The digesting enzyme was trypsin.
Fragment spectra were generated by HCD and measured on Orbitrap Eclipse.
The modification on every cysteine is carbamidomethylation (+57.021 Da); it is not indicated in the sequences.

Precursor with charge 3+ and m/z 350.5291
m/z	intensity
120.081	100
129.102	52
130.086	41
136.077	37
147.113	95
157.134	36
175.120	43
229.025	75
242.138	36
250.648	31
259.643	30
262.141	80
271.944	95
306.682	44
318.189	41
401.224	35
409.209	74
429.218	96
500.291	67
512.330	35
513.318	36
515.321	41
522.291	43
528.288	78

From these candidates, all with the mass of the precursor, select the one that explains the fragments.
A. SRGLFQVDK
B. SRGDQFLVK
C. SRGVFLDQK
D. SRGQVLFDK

SRGQVLFDK, listed as D. Matched ions (b and y): 2 for A, 1 for B, 1 for C and 6 for D.

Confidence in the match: confident
Identified fragments:
  120.081 immonium F
  129.102 y1-H2O
  130.086 y1-NH3
  147.113 y1
  262.141 y2
  401.224 a4
  409.209 y3
  429.218 b4
  500.291 a5
  522.291 y4
  528.288 b5